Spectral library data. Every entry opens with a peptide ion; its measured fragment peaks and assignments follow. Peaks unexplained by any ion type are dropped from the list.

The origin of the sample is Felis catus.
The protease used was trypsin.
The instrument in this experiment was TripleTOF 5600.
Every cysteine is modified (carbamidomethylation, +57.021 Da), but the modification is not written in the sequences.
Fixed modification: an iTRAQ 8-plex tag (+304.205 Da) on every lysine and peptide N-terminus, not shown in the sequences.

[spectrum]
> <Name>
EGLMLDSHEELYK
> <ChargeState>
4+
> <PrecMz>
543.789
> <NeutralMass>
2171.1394
#mass/charge	RA	label
104.055	12.4	M immonium
110.073	33.8	H immonium
136.077	63.6	Y immonium
225.099	11.3	internal SH
229.119	7.7	internal LD
305.213	12.7	intact tag
354.141	6.4	internal SHE
434.255	42.1	b1
451.315	91.1	y1
491.275	100.0	b2
576.363	29.5	a3
604.357	64.9	b3
614.387	18.3	y2
723.346	9.0	b10 2+
727.463	8.5	y3
735.393	14.5	b4
963.523	6.7	b6
985.545	8.0	y5
1316.649	8.5	b9
Confidence: very high

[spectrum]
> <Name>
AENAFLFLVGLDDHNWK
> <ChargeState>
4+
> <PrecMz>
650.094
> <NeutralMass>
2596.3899
#mass/charge	RA	label
110.071	75.0	H immonium
305.210	29.4	intact tag
376.246	67.8	b1
408.222	21.7	internal FLF
451.306	65.1	y1
505.288	50.2	b2
619.332	100.0	b3
620.368	28.2	y2-NH3
637.388	57.2	y2
690.376	39.8	b4
694.361	32.0	y9 2+
751.434	27.1	y3
809.435	37.5	a5
837.435	18.3	b5
922.520	27.2	a6
950.514	59.2	b6
1097.605	15.8	b7
1118.533	20.6	y6
1288.653	36.1	y8
Confidence: very high

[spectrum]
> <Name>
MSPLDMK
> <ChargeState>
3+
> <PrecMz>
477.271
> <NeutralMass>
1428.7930
#mass/charge	RA	label
104.054	11.8	M immonium
305.214	31.8	intact tag
326.171	17.8	internal PLD
408.256	8.5	a1
436.253	26.8	b1
451.318	100.0	y1
505.273	62.7	b2-H2O
523.285	39.8	b2
582.357	21.3	y2
592.333	6.7	a3
697.374	12.2	y3
848.441	10.2	b5
Confidence: high

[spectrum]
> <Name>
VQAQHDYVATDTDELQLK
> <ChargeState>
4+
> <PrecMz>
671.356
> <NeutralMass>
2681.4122
#mass/charge	RA	label
110.074	22.8	H immonium
136.079	6.2	Y immonium
245.078	13.0	internal DE
253.095	15.2	internal HD
346.125	6.9	internal TDE
404.276	44.0	b1
451.313	86.2	y1
483.759	5.8	b6-NH3 2+
532.340	24.8	b2
564.399	66.1	y2
603.374	20.8	b3
674.453	6.8	y3-H2O
675.443	15.1	y3-NH3
692.455	13.4	y3
731.444	28.4	b4
766.885	10.1	b11 2+
868.495	11.9	b5
874.933	7.0	b13 2+
983.518	100.0	b6
1118.580	19.6	a7
1146.582	75.0	b7
1245.653	49.2	b8
1316.687	24.9	b9
1399.729	8.2	b10-H2O
1730.806	5.9	b13-H2O
1748.808	12.9	b13
Confidence: very high